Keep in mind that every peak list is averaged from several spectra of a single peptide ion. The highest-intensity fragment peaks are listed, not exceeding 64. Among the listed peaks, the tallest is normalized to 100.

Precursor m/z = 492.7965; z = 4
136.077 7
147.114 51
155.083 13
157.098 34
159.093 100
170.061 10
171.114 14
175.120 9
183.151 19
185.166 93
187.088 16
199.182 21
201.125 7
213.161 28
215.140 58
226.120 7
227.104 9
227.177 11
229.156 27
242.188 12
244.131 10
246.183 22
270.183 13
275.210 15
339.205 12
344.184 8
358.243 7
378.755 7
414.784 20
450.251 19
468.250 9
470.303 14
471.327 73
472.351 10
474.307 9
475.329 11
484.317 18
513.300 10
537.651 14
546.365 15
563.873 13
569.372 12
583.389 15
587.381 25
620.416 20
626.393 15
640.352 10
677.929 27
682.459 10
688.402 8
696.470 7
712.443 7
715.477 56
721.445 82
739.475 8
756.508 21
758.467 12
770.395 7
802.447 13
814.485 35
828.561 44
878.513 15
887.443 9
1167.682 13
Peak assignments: y1 147.114, immonium W 159.093, internal-LG 171.114, a2 185.166, internal-SL 201.125, b2 213.161, internal-LT 215.140, a3 242.188, b3 270.183, y2 275.210, y7^2 378.755, y4 475.329, y5 546.365, y10^2 563.873, y11^2 620.416, y12^2 677.929, y13-H2O^2 712.443, y13^2 721.445, y7-NH3 739.475, y7 756.508, y14^2 814.485, y16^2 878.513
Candidate: VLGAWSDLTRIPLASLKK
Reliability: 99%
Chemical formula: C91H154N24O24
Calculated mass: 1967.1568 Da
Matched intensity: 48%
Taxon: Escherichia coli
Residues whose order the peaks leave open: V1-L2, T9-I11, P12-L13, S15-L16

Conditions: Sample: Escherichia coli. The experiment used HCD for fragmentation.